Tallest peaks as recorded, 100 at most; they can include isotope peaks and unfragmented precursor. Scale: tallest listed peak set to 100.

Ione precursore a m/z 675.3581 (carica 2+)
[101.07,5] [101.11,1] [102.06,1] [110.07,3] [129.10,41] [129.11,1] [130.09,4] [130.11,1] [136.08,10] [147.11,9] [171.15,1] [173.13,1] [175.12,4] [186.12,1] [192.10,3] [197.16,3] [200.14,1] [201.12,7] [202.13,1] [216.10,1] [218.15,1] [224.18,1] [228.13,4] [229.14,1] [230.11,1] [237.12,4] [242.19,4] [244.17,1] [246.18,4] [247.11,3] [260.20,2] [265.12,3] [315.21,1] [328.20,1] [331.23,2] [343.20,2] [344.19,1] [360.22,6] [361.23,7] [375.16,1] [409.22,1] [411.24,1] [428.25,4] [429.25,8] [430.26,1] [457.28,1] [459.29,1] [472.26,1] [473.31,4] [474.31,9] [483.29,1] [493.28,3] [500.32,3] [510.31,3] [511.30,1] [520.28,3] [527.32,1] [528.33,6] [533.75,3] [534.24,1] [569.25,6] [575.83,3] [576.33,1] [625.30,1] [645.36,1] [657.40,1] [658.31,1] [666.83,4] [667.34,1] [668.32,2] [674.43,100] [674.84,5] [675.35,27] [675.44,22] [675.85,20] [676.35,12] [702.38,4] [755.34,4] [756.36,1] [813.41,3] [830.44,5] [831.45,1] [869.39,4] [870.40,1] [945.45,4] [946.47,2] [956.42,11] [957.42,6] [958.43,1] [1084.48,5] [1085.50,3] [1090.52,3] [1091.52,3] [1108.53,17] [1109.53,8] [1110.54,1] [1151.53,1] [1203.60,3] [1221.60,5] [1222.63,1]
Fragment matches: 147.11 is y1 +K, 260.20 is y2 +L, 331.23 is y3 +A, 459.29 is y4 +Q, 645.36 is y6 +GE, 702.38 is y7 +G, 830.44 is y8 +Q, 1108.53 is y10 +YD, 1221.60 is y11 +I, 242.19 is b2 +KI, 520.28 is b4 +YD, 1090.52 is b10, 1203.60 is b11 +L, 129.10 is y1-H2O, 130.09 is y1-NH3, 813.41 is y8-NH3, 224.18 is b2-H2O, 101.11 is a1, 101.07 is imm. Q, 102.06 is imm. E, 136.08 is imm. Y, 130.11 is y1-H2O 13C, 831.45 is y8 13C, 1091.52 is b10 13C, 1109.53 is y10 13C, 1110.54 is y10 13C2
Rank 1: KIYDQGGEQALK
P(correct): 99%
Modified residues: none; Calculated mass: 1348.6987 Da; Bonds covered: 9 of 11; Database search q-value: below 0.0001; Order taken from the database: Y3-D4, G7-E8

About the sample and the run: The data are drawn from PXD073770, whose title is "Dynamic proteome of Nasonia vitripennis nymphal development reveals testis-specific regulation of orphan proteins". The sample was taken from Nasonia vitripennis. The proteins had been digested by trypsin. Measurements were performed with Q Exactive HF as the instrument.